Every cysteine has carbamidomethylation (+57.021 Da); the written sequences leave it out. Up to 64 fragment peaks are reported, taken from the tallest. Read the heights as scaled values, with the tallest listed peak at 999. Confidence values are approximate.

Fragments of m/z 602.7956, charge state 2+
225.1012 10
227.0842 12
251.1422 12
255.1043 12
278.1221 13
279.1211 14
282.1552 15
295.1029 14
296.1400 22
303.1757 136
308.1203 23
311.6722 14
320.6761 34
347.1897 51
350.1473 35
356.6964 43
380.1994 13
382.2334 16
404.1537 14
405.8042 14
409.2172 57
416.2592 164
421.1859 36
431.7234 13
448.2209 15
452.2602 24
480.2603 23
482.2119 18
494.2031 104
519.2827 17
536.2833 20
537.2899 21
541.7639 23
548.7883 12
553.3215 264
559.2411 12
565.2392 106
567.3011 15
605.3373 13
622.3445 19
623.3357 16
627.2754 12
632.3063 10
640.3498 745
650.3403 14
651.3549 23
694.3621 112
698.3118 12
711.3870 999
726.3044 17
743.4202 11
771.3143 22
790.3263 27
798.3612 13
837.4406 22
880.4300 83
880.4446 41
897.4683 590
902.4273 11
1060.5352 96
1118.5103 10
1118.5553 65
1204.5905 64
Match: SGYWASHLAGR (prob. 0.99)
Modified residues: none
Formula: C54H77N17O15
Error: -1.5 ppm
Backbone bonds with an ion: 7 of 10
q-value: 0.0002
Taxon: Mus musculus
Neutral mass: 1203.577 Da
Identified fragments: 303.1757 -> y3, 308.1203 -> b3, 311.6722 -> y6-H2O²⁺, 320.6761 -> y6²⁺, 347.1897 -> y7-H2O²⁺, 350.1473 -> internal YW, 409.2172 -> internal ASHL, 416.2592 -> y4, 421.1859 -> internal YWA, 482.2119 -> internal WASH, 494.2031 -> b4, 536.2833 -> y5-NH3, 553.3215 -> y5, 565.2392 -> b5, 622.3445 -> y6-H2O, 623.3357 -> y6-NH3, 640.3498 -> y6, 694.3621 -> y7-NH3, 711.3870 -> y7, 771.3143 -> b7-H2O, 880.4446 -> y8-NH3, 897.4683 -> y8, 902.4273 -> b8, 1060.5352 -> y9

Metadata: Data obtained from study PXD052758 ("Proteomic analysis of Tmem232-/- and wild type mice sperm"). The origin of the sample is Mus musculus. Recorded for this sample: material: sperm from caudal epididymis; time: 8 weeks old; multiplexed genotypes: Tmem232 knockout and wild type. Proteolytic enzyme: trypsin. The instrument used was timsTOF Pro. Fragments with a clear isotope pattern were recalculated as singly charged ions.